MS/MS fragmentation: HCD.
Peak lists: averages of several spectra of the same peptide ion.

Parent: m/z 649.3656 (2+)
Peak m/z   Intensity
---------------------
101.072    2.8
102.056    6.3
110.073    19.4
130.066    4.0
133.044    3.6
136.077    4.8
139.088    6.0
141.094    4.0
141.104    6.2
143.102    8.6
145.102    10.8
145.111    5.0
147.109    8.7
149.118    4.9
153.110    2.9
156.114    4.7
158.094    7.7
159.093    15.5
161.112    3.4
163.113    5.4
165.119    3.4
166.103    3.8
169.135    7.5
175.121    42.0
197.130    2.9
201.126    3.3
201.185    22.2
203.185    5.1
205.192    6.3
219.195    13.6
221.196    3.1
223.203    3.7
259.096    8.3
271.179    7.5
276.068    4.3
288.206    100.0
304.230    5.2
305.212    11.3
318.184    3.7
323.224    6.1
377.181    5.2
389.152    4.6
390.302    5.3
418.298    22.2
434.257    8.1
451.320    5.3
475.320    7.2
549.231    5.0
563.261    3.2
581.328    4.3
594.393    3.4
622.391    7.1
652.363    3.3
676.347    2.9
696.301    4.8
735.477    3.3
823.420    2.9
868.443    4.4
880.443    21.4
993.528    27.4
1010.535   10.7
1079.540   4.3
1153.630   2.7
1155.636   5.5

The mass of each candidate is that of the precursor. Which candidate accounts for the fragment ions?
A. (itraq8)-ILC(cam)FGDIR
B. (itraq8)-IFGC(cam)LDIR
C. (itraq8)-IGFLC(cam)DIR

C

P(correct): 0.99
Ions assigned:
- immonium C(cam), 133.044
- y1-NH3, 158.094
- y1, 175.121
- y2-NH3, 271.179
- internal-C(cam)D, 276.068
- y2, 288.206
- tag ion, 305.212
- internal-GFL, 318.184
- internal-LC(cam)D, 389.152
- a1, 390.302
- b1, 418.298
- b2, 475.320
- y4, 563.261
- a3, 594.393
- b3, 622.391
- y5, 676.347
- b4, 735.477
- y6, 823.420
- y7, 880.443
- b6, 1010.535